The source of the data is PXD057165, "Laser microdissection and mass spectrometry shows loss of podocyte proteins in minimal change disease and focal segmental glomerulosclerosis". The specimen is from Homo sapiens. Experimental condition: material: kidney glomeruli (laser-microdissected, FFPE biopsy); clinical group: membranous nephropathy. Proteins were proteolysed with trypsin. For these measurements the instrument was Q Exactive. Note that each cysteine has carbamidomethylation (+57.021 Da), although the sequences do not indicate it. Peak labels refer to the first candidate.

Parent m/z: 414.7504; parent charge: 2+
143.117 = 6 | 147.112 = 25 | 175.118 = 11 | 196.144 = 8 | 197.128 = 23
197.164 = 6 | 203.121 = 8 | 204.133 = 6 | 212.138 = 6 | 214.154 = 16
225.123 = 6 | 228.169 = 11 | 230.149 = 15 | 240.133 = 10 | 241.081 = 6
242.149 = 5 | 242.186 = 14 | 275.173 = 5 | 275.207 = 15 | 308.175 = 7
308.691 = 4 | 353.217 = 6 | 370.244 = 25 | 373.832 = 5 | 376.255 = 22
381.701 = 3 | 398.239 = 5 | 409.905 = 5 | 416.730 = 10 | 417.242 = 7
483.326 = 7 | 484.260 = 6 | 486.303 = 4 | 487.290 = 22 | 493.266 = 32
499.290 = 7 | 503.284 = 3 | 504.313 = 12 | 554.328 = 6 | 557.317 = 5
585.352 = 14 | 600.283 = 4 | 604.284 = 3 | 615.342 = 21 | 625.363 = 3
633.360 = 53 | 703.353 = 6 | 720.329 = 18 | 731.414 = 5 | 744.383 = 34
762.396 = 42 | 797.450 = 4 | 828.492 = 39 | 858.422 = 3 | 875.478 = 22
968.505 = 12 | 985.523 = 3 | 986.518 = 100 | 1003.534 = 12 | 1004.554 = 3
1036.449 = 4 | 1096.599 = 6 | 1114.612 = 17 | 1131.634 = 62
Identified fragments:
147.112: y1
197.128: b2
204.133: y2
275.173: y3
308.175: y6-NH3++
486.303: y5-H2O
487.290: y5-NH3
504.313: y5
554.328: b5
615.342: y6-NH3
625.363: b6
828.492: p
Interpretation: VPQKTAGK
Match probability: 98%
PTMs: none
Calculated monoisotopic mass: 827.4865 Da
Share of listed intensity explained: 20%
Backbone bonds with an ion: 5 of 7
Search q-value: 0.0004
From protein: Zinc finger protein 75A (ZNF75A, Q96N20)
Position in protein: 106-113
Organism: Homo sapiens
Residues whose order the peaks leave open: V1-P2, K4-T5